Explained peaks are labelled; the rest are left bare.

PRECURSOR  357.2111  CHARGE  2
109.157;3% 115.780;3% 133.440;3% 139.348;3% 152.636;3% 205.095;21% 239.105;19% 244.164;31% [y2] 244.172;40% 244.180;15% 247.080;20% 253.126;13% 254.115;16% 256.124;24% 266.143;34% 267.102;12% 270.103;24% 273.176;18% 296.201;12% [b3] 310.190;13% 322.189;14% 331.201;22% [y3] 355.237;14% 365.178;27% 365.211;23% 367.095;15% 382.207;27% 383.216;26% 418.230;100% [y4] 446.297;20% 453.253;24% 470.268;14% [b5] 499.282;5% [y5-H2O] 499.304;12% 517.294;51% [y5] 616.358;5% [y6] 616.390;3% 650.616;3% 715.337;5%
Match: PVVSSPK (0.98)
Elemental formula: C32H56N8O10
Calculated mass: 712.4119 Da
Precursor error: -6.0 ppm
Cleavages seen: 5 of 6
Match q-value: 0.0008
Source protein: Glutamine synthetase (glnA, P0A9C7)
Organism: Escherichia coli
Peptide ends: one end was not made by the enzyme
Residues the ladder does not order: P6-K7

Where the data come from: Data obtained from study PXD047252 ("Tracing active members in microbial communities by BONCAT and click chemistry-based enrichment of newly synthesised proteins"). Species in the dataset: Saccharomyces cerevisiae and Escherichia coli str. K-12 substr. W3110. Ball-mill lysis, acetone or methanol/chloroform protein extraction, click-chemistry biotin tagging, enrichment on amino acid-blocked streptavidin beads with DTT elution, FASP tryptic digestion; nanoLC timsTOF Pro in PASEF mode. The sample: extract: newly synthesised protein eluate (amino acid-blocked streptavidin beads). Digestion protease: trypsin. Spectrometer: Bruker Daltonics timsTOF series.